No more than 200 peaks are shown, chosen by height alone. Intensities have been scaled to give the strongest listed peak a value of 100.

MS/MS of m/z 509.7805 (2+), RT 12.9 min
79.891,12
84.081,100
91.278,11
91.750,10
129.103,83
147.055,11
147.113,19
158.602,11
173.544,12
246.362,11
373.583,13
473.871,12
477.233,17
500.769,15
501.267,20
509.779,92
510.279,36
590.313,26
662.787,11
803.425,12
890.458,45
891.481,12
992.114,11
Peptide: KSNVLSGGEK 99%
Calculated mass: 1017.5455 Da | Precursor error: +1.0 ppm | Matched intensity: 77% | Cleavages seen: 5 of 9 | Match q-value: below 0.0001 | Protein's organism: Bacillus atrophaeus
Labelled peaks:
mz,ion
84.081,Imm-K-NH3
509.779,precursor^2+
129.103,y1-H2O
890.458,y9
510.279,precursor^2+ isotope
590.313,y6
501.267,precursor-NH3^2+
147.113,y1
477.233,y5
500.769,precursor-H2O^2+
803.425,y8

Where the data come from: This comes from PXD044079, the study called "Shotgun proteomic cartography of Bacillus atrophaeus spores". Derived from Bacillus atrophaeus ATCC 9372. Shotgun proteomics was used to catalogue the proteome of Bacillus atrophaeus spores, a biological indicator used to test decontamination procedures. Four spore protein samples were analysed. Sample details: strain: ATCC 9372; material: spores; extract: SDS-PAGE single band, trypsin digest. The proteins underwent trypsin digestion. The instrument was Q Exactive HF.